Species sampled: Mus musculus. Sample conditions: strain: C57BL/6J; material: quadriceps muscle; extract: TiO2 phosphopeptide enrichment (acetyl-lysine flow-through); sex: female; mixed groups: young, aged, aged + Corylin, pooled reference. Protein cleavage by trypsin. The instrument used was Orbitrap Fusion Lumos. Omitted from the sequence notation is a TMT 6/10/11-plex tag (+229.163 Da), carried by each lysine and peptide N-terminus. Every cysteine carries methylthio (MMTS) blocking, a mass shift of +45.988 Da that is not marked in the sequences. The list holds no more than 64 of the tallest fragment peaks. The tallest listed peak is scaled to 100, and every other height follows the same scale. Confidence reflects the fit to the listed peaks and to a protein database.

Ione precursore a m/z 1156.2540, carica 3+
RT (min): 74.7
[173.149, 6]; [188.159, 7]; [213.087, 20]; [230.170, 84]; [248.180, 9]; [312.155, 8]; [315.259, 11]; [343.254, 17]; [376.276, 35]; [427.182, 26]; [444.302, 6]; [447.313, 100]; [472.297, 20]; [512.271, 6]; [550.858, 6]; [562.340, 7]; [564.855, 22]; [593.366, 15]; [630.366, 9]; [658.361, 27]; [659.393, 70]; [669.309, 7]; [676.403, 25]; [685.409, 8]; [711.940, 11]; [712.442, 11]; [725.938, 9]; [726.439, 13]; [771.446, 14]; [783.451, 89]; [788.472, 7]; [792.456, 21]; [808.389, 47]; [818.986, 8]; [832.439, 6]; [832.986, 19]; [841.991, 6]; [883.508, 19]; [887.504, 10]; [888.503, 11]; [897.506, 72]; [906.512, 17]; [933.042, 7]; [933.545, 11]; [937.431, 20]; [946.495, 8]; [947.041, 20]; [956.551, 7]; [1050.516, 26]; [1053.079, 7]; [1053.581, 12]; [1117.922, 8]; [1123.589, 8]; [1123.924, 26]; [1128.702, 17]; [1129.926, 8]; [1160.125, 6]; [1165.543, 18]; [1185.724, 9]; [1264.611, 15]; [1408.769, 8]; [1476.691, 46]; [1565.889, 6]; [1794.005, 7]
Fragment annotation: int PD at 213.087 | intact tag at 230.170 | int VPD at 312.155 | a1 at 315.259 | b1 at 343.254 | y1 at 376.276 | int PDVD at 427.182 | a2 at 444.302 | y2 at 447.313 | b2 at 472.297 | y3 at 562.340 | b6^2 at 564.855 | b7^2 at 593.366 | a4 at 630.366 | b4 at 658.361 | y4 at 659.393 | int PDVDLE at 669.309 | b9-H3PO4^2 at 676.403 | b10-H3PO4^2 at 725.938 | b10-H3PO4^2 M+1 at 726.439 | b5 at 771.446 | b11-H3PO4^2 at 783.451 | y5 at 808.389 | b11^2 at 832.439 | b12-H3PO4^2 at 832.986 | b13-H3PO4^2 at 897.506 | y6 at 937.431 | b13^2 at 946.495 | b14-H3PO4^2 at 947.041 | y7 at 1050.516 | b16-H3PO4^2 at 1053.079 | b16-H3PO4^2 M+1 at 1053.581 | parent-H3PO4^3 at 1123.589 | parent-H3PO4^3 M+1 at 1123.924 | b6 at 1128.702 | b18-H3PO4^2 at 1160.125 | y8 at 1165.543 | b7 at 1185.724 | y9 at 1264.611 | y11 at 1476.691 | b11-H3PO4 at 1565.889 | b13-H3PO4 at 1794.005
Matches:
* LEGELKGPS(ph)VDVEVPDVDLECPDAK, probability 0.99
Modifications: phosphorylation on S9 | Calculated mass: 3465.7269 Da | Mass error: +3.8 ppm | Matched intensity: 83% | Bonds covered: 18 of 24 | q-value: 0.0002 | Measured neutral mass: 3465.740 Da | Order taken from the database: G3-E4, P8-D11, V12-E13, P15-D16